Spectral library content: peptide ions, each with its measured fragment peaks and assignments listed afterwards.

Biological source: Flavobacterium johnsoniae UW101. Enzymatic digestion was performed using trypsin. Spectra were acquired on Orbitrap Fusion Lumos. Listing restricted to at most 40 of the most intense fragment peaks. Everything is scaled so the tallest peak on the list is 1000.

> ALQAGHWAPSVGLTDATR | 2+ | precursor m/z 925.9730
157.132, 55 <a2>;
175.118, 89 <y1>;
185.127, 42 <b2>;
195.086, 83 <internal GH>;
200.102, 43 <internal QA>;
242.148, 42 <internal LQ>;
248.113, 39;
266.123, 73 <internal AGH>;
296.149, 61 <internal HW-CO>;
313.185, 110 <b3>;
324.144, 71 <internal HW>;
347.202, 350 <y3>;
349.160, 41;
377.154, 34;
381.165, 65 <internal GHW>;
441.243, 35 <b5>;
452.202, 72 <internal AGHW>;
462.228, 33 <y4>;
476.259, 34;
523.238, 54;
550.306, 224 <a6>;
578.301, 200 <b6>;
733.379, 120 <y7>;
736.384, 146 <a7>;
764.379, 160 <b7>;
832.445, 39 <y8>;
835.415, 163 <b8>;
919.478, 72 <y9>;
998.520, 49 <y10-H2O>;
999.509, 67 <y10-NH3>;
1016.530, 1000 <y10>;
1069.555, 46 <y11-H2O>;
1070.551, 49 <y11-H2O isotope>;
1087.567, 714 <y11>;
1256.625, 36 <y12-NH3>;
1273.643, 553 <y12>;
1410.702, 53 <y13>;
1411.703, 53 <y13 isotope>;
1467.721, 101 <y14>;
1538.758, 58 <y15>
Confidence: secure, 99%

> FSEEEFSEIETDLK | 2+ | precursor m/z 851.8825
147.112, 490 <y1>;
162.090, 234;
189.085, 375 <internal SE-CO>;
199.070, 614 <internal SE-H2O>;
207.112, 551 <a2>;
217.081, 647 <internal SE>;
217.096, 1000 <b2-H2O>;
224.565, 205;
235.107, 499 <b2>;
241.081, 428 <internal EE-H2O>;
243.133, 201 <internal EI>;
244.091, 330;
259.091, 691 <internal EE>;
260.195, 610 <y2>;
312.152, 188 <internal SEI-H2O>;
328.113, 399 <internal SEE-H2O>;
330.165, 287 <internal SEI>;
346.120, 383 <internal SEE>;
346.139, 466 <b3-H2O>;
352.112, 267;
364.149, 210 <b3>;
375.221, 331 <y3>;
414.170, 219;
457.171, 220;
459.206, 367 <internal SEIE>;
475.178, 335 <b4-H2O>;
476.268, 819 <y4>;
493.191, 435 <b4>;
587.295, 254 <y5-H2O>;
605.312, 471 <y5>;
700.392, 226 <y6-H2O>;
712.048, 189;
718.396, 394 <y6>;
750.836, 206;
787.430, 285;
934.465, 922 <y8>;
1081.534, 561 <y9>;
1210.580, 334 <y10>;
1294.343, 198;
1570.200, 223
Confidence: secure, 99%

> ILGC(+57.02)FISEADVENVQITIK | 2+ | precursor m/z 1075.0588
199.180, 568 <a2>;
201.122, 254;
209.139, 261;
218.058, 609;
227.174, 499 <b2>;
228.133, 222;
229.117, 473;
237.133, 272;
258.122, 339;
261.156, 543;
274.117, 273;
277.117, 1000;
301.150, 378;
308.106, 265;
331.142, 467 <internal LGC(+57.02)>;
342.177, 294 <internal NVQ>;
361.242, 395 <y3>;
365.125, 658 <internal GC(+57.02)F>;
371.207, 244;
376.185, 282;
386.242, 290;
387.202, 392;
399.202, 255;
403.145, 247 <internal SEAD>;
445.275, 330;
450.216, 303;
474.326, 568 <y4>;
478.209, 528 <internal LGC(+57.02)F>;
478.264, 406;
505.227, 403;
591.291, 441 <b5>;
602.386, 344 <y5>;
674.380, 469;
689.356, 631;
789.440, 215;
944.534, 271 <y8>;
1043.606, 260 <y9>;
1158.630, 415 <y10>;
1358.703, 239 <y12>;
1445.742, 784 <y13>
Confidence: secure, 99%